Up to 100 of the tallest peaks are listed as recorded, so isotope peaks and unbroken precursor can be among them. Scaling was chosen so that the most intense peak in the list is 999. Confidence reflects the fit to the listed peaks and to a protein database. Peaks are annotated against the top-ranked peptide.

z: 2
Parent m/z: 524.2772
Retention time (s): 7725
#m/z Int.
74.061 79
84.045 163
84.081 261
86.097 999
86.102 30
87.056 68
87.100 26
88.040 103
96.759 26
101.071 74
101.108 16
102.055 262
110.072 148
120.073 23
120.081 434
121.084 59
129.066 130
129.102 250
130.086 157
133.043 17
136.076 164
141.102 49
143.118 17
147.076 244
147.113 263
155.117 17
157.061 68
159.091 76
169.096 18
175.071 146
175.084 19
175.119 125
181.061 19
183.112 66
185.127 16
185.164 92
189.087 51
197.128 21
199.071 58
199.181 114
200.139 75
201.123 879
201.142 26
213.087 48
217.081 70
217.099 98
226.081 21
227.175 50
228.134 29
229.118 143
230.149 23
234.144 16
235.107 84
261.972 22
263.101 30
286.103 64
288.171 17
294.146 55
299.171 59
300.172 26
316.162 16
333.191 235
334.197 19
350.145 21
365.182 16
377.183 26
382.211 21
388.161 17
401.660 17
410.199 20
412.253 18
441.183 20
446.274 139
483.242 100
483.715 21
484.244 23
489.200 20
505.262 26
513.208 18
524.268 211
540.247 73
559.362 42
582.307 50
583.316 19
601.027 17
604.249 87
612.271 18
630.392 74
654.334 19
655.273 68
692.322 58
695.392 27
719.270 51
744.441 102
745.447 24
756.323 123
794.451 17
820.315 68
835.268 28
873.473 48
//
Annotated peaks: imm(E-H2O) 84.05, imm(K-NH3) 84.08, imm(L/I) 86.10, imm(N) 87.06, imm(L/I) isotope 87.10, imm(K) 101.11, imm(E) 102.06, y1-H2O 129.10, y1-NH3 130.09, a2 147.08, y1 147.11, b2-H2O 157.06, imm(W) 159.09, b2 175.07, b3-H2O 286.10, internal-NAI 299.17, internal-NAI isotope 300.17, y2-NH3 316.16, y2 333.19, y2 isotope 334.20, internal-NAIL 412.25, y3 446.27, b5 489.20, y4 559.36, y5 630.39, y6 744.44, y6 isotope 745.45, y7 873.47
Best match: SSENAILWK
Confidence: 0.99
Modified residues: none; Formula: C47H74N12O15; Precursor mass error: +0.2 ppm; Explained intensity: 44%; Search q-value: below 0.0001
Probable second peptide in the scan: DLTDYM[+15.9949]M[+15.9949]K (2+), giving b2 229.12, y2 294.15, y3 441.18, y4 604.25, y5 719.27, y6 820.32

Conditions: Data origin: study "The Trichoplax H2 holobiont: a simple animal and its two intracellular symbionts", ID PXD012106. Sample source (organism): Trichoplax sp. H2. Recorded for this sample: material: whole animals. Enzyme used for proteolysis: trypsin. Which instrument and fragmentation? Q Exactive and HCD.